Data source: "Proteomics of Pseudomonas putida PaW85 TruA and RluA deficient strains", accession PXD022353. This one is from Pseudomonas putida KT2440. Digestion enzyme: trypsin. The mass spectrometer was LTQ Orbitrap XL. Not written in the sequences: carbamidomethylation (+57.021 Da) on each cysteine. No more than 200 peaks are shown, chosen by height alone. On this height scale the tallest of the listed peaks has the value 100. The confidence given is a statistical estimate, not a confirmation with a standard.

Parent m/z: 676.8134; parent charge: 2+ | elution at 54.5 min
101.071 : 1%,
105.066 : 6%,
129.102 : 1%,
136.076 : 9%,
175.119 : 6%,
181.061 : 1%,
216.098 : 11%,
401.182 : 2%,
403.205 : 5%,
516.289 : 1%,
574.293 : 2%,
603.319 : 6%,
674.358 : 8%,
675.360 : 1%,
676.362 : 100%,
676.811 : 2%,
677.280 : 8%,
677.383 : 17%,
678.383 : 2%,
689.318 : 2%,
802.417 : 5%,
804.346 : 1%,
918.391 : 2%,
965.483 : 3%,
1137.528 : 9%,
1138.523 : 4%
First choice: SQGDYQASIGNGR
Chance of being right: 0.99
Close rivals: none
Monoisotopic mass: 1351.6117 Da
Intensity explained: 33%
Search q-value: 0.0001
Protein's organism: Pseudomonas putida
Measured neutral mass: 1351.612 Da
Peaks accounted for: immonium Q 101.071, immonium Y 136.076, y1 175.119, b2 216.098, y4 403.205, y5 516.289, y6 603.319, y7 674.358, y7 isotope 675.360, precursor(2+) 676.811, y8 802.417, y9 965.483, y11 1137.528, y11 isotope 1138.523